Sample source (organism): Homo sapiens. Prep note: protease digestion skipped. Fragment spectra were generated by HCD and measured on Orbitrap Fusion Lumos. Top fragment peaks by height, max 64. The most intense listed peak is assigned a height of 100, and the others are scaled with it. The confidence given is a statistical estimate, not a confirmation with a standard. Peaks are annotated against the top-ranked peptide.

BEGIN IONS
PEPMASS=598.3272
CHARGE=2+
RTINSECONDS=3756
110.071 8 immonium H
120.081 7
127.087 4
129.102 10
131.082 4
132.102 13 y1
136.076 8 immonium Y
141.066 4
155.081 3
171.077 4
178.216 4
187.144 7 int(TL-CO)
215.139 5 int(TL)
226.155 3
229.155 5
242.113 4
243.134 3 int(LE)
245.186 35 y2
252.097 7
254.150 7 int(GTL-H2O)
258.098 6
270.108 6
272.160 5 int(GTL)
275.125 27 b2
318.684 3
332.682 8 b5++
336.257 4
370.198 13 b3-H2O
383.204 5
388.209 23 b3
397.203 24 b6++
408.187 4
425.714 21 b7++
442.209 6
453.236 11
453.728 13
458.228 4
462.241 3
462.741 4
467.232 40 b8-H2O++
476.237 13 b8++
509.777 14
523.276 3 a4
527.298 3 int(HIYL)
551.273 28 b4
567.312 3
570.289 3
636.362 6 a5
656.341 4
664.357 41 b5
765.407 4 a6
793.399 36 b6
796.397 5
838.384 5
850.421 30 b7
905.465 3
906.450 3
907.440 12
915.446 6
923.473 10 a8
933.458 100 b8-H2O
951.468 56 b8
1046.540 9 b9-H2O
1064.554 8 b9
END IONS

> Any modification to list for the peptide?
No, none to report.

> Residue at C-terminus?
Residue: leucine or isoleucine (L/I).

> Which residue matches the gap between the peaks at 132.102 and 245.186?
Difference 113.084, in line with leucine or isoleucine (L/I) (residue mass 113.084).

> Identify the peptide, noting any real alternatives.
#1 HHIYLEGTLL (high)

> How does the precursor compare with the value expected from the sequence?
The calculated m/z is 598.3271, so the error is +0.1 ppm.